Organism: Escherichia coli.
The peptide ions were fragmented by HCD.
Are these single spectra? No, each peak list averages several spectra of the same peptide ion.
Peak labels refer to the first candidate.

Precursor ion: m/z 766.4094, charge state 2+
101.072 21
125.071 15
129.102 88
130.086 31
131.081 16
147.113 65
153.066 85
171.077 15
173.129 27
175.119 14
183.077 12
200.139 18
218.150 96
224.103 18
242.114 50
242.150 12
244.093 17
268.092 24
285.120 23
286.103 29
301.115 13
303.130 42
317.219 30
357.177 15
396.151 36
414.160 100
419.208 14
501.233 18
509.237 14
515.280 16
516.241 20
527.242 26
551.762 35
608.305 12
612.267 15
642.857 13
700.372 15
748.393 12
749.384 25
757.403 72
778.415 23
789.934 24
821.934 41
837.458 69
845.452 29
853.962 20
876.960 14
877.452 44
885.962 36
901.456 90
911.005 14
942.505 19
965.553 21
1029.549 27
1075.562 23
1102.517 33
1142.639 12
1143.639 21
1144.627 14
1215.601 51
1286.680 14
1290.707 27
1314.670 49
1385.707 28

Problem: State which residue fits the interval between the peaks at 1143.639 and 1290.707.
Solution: The peaks are 147.068 apart, matching phenylalanine (F) with residue mass 147.068.

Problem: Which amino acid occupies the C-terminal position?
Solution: That is lysine (K).

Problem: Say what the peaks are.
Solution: 101.072 is imm(Q), 129.102 is y(1)-H2O, 130.086 is y(1)-NH3, 147.113 is y(1), 200.139 is y(2)-H2O, 218.150 is y(2), 224.103 is b(2)-H2O, 242.114 is b(2), 317.219 is y(3), 516.241 is b(8) 2+, 551.762 is b(9) 2+, 608.305 is b(10) 2+, 757.403 is p-H2O 2+, 1102.517 is b(9), 1143.639 is y(10), 1144.627 is y(10) isotope, 1215.601 is b(10), 1286.680 is a(11), 1290.707 is y(11), 1314.670 is b(11), 1385.707 is b(12)

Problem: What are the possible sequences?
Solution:
* [+42.0106]-AQFEEERVALVAK (prob. 99%)

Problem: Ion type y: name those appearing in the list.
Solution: y1, y2, y3, y10 and y11.